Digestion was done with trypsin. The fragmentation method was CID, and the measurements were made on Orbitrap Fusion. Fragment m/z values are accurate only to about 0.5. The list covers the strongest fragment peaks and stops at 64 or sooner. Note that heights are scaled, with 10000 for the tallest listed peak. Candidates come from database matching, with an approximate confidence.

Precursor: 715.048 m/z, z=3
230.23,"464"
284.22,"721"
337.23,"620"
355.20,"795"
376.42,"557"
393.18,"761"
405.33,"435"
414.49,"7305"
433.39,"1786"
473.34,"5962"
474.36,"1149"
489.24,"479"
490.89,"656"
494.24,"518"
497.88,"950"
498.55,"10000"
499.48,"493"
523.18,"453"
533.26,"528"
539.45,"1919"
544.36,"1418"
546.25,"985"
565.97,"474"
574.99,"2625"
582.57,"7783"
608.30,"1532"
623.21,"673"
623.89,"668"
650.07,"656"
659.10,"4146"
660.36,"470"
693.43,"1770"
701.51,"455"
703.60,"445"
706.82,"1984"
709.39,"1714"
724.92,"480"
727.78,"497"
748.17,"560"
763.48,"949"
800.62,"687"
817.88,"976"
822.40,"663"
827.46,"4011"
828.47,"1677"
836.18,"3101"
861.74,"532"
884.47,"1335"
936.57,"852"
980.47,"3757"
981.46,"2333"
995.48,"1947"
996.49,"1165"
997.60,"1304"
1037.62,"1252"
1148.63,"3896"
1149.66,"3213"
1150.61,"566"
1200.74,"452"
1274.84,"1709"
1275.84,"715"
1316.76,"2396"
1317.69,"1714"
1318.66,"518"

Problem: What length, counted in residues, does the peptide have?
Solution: Its length is 17 residues.

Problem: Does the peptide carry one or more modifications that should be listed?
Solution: Yes, as follows: a TMT 6/10/11-plex tag on the N-terminus, carbamidomethylation on C5 and a TMT 6/10/11-plex tag on K17.

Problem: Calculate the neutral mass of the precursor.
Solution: 2142.122 Da, where the mass equals 3 times (m/z − 1.00728).

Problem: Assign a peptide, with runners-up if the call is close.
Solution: [+229.1629]-FGVTC[+57.0215]GEPAPAPADAPK[+229.1629] [almost certain, 99%]

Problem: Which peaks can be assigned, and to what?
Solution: y6²⁺ = 414.49; y2 = 473.34; y2 13C = 474.36; y8-H2O²⁺ = 489.24; y8²⁺ = 498.55; b3 = 533.26; b8²⁺ = 539.45; y3 = 544.36; b9-H2O²⁺ = 565.97; b9²⁺ = 574.99; y10²⁺ = 582.57; b10²⁺ = 623.21; b11²⁺ = 659.10; precursor-H2O³⁺ = 709.39; b14²⁺ = 800.62; y6 = 827.46; y6 13C = 828.47; b15²⁺ = 836.18; b7 = 980.47; b7 13C = 981.46; y8 = 995.48; y8 13C = 996.49; b9 = 1148.63; b9 13C = 1149.66; b11 = 1316.76; b11 13C = 1317.69

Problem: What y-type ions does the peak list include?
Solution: y2, y3, y6, y8 and y10.

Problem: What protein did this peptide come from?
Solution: phenylalanine--tRNA ligase (PAPYR_881, A0ABQ8UT16), residues 510 to 526.

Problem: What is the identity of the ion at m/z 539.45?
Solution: At m/z 539.45: b8²⁺, corresponding to the first 8 residues (FGVTCGEP), charge 2+.